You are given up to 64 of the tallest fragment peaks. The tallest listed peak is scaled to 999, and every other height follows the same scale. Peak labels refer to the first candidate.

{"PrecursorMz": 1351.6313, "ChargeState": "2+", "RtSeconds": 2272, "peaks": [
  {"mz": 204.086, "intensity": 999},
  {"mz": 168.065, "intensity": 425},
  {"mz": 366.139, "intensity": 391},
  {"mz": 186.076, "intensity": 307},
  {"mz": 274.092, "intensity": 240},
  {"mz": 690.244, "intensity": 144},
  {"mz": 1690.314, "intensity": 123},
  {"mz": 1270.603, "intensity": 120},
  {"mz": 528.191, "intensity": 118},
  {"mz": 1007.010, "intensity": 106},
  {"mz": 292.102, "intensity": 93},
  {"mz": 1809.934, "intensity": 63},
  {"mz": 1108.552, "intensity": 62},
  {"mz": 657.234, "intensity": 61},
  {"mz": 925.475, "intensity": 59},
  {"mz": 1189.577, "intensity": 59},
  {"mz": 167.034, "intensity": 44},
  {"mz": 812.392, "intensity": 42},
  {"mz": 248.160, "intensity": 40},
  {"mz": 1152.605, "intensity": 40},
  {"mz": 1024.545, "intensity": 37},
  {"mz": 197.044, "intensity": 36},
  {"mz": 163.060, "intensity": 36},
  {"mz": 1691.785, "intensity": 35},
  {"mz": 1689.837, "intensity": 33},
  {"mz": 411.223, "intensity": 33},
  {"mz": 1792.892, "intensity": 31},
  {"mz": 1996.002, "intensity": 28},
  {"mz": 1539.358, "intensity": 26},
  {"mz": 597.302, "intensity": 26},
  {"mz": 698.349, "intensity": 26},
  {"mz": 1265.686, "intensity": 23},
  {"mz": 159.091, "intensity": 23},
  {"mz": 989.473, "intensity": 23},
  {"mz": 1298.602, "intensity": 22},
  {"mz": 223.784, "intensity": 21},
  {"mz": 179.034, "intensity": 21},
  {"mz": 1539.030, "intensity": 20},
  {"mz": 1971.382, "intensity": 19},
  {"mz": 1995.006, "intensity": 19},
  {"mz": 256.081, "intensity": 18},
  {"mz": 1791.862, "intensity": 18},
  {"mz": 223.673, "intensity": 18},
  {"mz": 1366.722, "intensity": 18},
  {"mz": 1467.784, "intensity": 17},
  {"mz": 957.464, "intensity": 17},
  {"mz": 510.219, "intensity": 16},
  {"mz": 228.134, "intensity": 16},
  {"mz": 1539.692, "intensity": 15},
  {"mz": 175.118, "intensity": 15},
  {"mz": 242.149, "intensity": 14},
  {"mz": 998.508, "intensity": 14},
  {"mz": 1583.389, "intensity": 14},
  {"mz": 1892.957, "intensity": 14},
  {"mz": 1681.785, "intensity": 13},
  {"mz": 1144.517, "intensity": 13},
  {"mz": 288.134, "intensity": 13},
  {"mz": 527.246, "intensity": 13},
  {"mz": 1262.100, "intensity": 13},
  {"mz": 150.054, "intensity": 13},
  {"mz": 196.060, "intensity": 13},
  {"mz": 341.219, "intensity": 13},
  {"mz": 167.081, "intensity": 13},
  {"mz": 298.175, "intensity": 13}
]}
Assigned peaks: imm W 159.091, HexNAc-2H2O 168.065, HexNAc-H2O 186.076, HexNAc 204.086, b2 228.134, internal LQ 242.149, y2 248.160, internal TW 288.134, internal LQV 341.219, HexHexNAc 366.139, y3 411.223, b5-H2O 527.246, Hex2HexNAc 528.191, y4 597.302, y5 698.349, y6 812.392, y7 925.475, Y1 2+ 1007.010, y8 1024.545, Y2 2+ 1108.552, y9 1152.605, Y3 2+ 1189.577, y10 1265.686, Y4 2+ 1270.603, y11 1366.722, y12 1467.784, Y0 1809.934
Proposed peptides:
1. LNDTTLQVLNTWYTK plus an N-glycan near 892 Da; its composition is open | 0.90
Neutral mass: 2701.248 Da

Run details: Digestion: trypsin. Fragmentation technique: HCD.